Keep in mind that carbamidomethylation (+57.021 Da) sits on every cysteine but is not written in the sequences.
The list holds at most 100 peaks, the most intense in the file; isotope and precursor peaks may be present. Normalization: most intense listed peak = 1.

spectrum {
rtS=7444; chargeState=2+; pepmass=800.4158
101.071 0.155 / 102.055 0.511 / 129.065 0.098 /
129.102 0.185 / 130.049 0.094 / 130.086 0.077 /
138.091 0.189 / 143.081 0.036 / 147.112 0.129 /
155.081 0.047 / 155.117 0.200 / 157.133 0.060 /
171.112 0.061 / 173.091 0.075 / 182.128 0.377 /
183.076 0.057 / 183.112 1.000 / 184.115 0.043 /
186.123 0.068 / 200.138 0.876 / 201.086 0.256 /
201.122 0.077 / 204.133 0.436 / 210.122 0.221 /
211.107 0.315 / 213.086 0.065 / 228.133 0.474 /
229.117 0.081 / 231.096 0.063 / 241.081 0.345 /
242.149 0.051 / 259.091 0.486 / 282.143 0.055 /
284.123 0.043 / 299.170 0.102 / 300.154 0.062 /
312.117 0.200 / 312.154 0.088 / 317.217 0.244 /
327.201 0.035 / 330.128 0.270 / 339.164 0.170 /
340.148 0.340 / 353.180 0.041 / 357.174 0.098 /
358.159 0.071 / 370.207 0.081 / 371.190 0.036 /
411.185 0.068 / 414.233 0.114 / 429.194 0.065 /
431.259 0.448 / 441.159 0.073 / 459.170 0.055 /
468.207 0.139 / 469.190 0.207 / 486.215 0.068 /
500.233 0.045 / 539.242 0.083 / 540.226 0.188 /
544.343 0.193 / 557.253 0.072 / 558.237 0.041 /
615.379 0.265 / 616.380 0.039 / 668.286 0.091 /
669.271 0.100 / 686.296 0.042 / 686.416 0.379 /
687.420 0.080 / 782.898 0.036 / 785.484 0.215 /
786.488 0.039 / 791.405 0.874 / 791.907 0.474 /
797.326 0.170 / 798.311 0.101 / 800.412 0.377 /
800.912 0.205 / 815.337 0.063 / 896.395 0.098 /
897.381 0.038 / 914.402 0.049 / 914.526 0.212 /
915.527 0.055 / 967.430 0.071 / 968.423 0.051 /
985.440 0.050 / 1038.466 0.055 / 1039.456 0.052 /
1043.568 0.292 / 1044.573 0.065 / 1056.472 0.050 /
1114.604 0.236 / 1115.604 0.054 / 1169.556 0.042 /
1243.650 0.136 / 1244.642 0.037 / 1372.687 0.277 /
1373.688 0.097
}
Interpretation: QVEEAEEVAAINLGK
Estimated confidence: 99%
Competing matches: n/a
Modifications: none
Theoretical neutral mass: 1598.8152 Da
Mass error: +1.2 ppm
Share of listed intensity explained: 84%
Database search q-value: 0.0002
Observed mass: 1598.817 Da
Order taken from the database: Q1-V2
Fragment annotation: 147.112 (y1 +K); 204.133 (y2 +G); 317.217 (y3 +L); 431.259 (y4 +N); 544.343 (y5 +I); 615.379 (y6 +A); 686.416 (y7 +A); 785.484 (y8 +V); 914.526 (y9 +E); 1043.568 (y10 +E); 1114.604 (y11 +A); 1243.650 (y12 +E); 1372.687 (y13 +E); 228.133 (b2 +QV); 357.174 (b3 +E); 486.215 (b4 +E); 557.253 (b5 +A); 686.296 (b6 +E); 815.337 (b7 +E); 914.402 (b8 +V); 985.440 (b9 +A); 1056.472 (b10 +A); 1169.556 (b11 +I); 129.102 (y1-H2O); 130.086 (y1-NH3); 186.123 (y2-H2O); 414.233 (y4-NH3); 210.122 (b2-H2O); 211.107 (b2-NH3); 339.164 (b3-H2O); 340.148 (b3-NH3); 468.207 (b4-H2O); 469.190 (b4-NH3); 539.242 (b5-H2O); 540.226 (b5-NH3); 668.286 (b6-H2O); 669.271 (b6-NH3); 797.326 (b7-H2O); 798.311 (b7-NH3); 896.395 (b8-H2O); 897.381 (b8-NH3); 967.430 (b9-H2O); 1038.466 (b10-H2O); 1039.456 (b10-NH3); 101.071 (a1); 200.138 (a2); 791.405 (precursor-H2O++); 800.412 (precursor++); 143.081 (int. AA); 171.112 (int. VA); 173.091 (int. EA-CO); 183.076 (int. EA-H2O); 201.086 (int. EA); 201.122 (int. VE-CO); 229.117 (int. VE); 231.096 (int. EE-CO); 241.081 (int. EE-H2O); 242.149 (int. VAA); 259.091 (int. EE); 282.143 (int. EVA-H2O); 299.170 (int. AIN); 300.154 (int. EVA); 312.117 (int. EEA-H2O); 330.128 (int. EEA); 358.159 (int. VEE); 370.207 (int. AAIN); 371.190 (int. EVAA); 429.194 (int. VEEA); 459.170 (int. EEAE); 102.055 (E immonium); 616.380 (y6 isotope); 687.420 (y7 isotope); 786.488 (y8 isotope); 791.907 (precursor-H2O++ isotope); 800.912 (precursor++ isotope); 915.527 (y9 isotope); 1044.573 (y10 isotope); 1115.604 (y11 isotope); 1373.688 (y13 isotope)

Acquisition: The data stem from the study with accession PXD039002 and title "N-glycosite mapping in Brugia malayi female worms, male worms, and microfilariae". The sample was sourced from Brugia malayi. The sample: material: whole worms; time: adult male; treatment: PNGase F deglycosylation in 18O water; extract: total tryptic peptides (no enrichment). The digestion used trypsin. The measurements were made on Q Exactive.